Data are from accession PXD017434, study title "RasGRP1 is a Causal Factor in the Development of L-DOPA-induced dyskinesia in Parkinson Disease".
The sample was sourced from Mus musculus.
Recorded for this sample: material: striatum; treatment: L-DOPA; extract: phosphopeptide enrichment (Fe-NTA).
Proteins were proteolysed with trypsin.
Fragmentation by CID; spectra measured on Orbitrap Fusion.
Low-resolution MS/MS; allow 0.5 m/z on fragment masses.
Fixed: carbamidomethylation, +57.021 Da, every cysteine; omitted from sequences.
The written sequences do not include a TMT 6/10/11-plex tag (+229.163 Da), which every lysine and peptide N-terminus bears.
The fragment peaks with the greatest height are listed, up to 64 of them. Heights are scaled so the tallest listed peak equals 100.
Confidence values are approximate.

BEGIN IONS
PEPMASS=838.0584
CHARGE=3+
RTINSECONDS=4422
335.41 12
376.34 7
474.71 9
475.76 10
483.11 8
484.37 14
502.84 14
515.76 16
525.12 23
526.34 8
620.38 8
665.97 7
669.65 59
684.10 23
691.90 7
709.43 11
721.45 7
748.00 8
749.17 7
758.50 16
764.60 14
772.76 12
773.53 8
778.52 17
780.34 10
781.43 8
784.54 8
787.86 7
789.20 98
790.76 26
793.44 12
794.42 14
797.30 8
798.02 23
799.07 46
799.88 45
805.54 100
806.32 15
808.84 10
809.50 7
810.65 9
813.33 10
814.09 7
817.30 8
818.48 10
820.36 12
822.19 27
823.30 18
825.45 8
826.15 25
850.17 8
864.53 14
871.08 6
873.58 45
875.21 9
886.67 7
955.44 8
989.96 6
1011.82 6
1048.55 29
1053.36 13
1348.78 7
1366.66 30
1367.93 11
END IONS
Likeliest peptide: SRLT(ph)PTT(ph)PESSSTGTEDK
How sure: about even
Also possible: S(ph)RLTPTT(ph)PESSSTGTEDK (less likely); SRLT(ph)PT(ph)TPESSSTGTEDK (less likely)
Peaks accounted for under the best match:
- 805.54: parent-H3PO4³⁺
- 669.65: b4-H3PO4
- 873.58: y14²⁺
- 1366.66: y11
- 1048.55: b7-H3PO4
- 525.12: b7-H3PO4²⁺
- 684.10: y11²⁺
- 778.52: y5
- 864.53: b5
- 1053.36: y8
- 335.41: b4-H3PO4²⁺
- 620.38: y3
- 817.30: b12²⁺
- 721.45: y4
- 1348.78: y11-H2O
- 376.34: y1